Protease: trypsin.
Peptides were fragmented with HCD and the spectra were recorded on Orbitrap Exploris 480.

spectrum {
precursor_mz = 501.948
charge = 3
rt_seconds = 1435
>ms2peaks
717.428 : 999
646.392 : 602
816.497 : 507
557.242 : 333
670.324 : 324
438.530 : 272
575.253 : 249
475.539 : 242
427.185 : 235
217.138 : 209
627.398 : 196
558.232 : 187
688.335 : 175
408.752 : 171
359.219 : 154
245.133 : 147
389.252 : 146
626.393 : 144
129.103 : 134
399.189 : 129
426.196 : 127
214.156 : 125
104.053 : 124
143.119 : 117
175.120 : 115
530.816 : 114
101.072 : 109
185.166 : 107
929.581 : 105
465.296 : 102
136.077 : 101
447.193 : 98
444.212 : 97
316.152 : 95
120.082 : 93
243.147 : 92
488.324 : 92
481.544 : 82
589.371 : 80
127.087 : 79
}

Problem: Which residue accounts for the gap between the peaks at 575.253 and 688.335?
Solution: They sit 113.082 apart, and that matches leucine or isoleucine (L/I) (residue mass 113.084).

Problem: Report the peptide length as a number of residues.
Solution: Residue count: 14.

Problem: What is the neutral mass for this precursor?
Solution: From (m/z − 1.00728) × 3 we get 1502.822 Da.

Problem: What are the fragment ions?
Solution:
  101.072 a1
  104.053 imm. M
  129.103 y1-H2O
  217.138 internal-LM-CO
  243.147 internal-NK
  245.133 internal-LM
  316.152 internal-SDL
  359.219 y7^2+
  389.252 y3
  408.752 y8^2+
  426.196 b4-H2O
  427.185 b4-NH3
  444.212 b4
  447.193 internal-SDLM
  465.296 y9^2+
  488.324 y4
  530.816 y10^2+
  557.242 b5-H2O
  558.232 b5-NH3
  575.253 b5
  589.371 y5
  646.392 y6
  670.324 b6-H2O
  688.335 b6
  717.428 y7
  816.497 y8
  929.581 y9

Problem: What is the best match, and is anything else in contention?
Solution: QSDLMIVAGTVNKK (0.99)

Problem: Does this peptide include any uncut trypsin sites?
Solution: Missed after K13; count 1.

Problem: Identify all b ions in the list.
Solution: b4, b5 and b6.

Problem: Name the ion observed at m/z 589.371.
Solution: The ion observed at m/z 589.371 is y5. It represents the last 5 residues (TVNKK), charge 1+.

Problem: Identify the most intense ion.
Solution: m/z 717.428 is due to y7, that is, the last 7 residues (AGTVNKK), charge 1+.